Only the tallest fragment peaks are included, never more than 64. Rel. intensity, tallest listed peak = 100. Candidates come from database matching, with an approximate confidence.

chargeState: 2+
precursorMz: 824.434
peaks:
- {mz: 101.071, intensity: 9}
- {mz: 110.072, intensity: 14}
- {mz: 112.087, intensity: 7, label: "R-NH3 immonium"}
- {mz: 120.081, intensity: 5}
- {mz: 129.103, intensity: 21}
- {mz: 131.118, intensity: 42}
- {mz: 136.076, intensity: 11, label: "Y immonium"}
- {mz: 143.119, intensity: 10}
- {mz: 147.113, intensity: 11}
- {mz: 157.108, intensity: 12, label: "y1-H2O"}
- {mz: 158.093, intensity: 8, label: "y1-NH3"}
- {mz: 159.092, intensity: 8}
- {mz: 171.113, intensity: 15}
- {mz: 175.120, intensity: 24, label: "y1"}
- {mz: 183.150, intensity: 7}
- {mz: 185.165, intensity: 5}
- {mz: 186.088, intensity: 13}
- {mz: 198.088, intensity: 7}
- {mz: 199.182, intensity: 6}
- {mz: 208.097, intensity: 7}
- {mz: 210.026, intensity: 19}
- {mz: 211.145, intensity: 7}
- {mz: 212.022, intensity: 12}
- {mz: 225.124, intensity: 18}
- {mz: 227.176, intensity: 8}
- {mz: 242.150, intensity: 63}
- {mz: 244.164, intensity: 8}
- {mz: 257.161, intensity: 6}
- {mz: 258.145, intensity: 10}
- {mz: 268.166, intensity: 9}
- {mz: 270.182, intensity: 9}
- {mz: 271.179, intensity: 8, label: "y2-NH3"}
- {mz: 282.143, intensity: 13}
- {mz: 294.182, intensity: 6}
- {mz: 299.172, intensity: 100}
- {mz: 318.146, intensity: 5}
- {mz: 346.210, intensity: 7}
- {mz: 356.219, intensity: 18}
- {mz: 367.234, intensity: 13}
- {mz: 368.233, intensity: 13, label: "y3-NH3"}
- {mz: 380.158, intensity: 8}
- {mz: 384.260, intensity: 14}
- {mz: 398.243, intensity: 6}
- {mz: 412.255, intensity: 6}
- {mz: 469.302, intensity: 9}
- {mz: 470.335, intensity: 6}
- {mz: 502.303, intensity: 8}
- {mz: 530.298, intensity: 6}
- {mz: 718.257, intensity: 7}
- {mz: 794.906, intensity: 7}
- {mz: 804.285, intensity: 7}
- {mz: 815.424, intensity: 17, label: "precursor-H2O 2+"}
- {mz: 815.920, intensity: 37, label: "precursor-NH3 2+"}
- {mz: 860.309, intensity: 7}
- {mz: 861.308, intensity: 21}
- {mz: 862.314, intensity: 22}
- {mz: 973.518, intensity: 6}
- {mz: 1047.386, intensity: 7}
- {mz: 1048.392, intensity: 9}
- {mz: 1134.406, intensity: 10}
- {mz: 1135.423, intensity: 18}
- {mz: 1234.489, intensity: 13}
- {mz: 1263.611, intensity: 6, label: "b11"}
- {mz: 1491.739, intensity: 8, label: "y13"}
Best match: RPMEVETYLGSPIR, low

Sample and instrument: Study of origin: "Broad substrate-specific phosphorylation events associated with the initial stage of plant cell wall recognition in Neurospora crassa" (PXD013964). The sample was taken from Neurospora crassa. Experimental condition: strain: FGSC 2489; genotype: wild type; medium: Vogel's salts, pre-grown on 2% sucrose; treatment: cellobiose; dose: 0.5%; time: 2 minute. Cleavage enzyme: trypsin. Instrument | Q Exactive.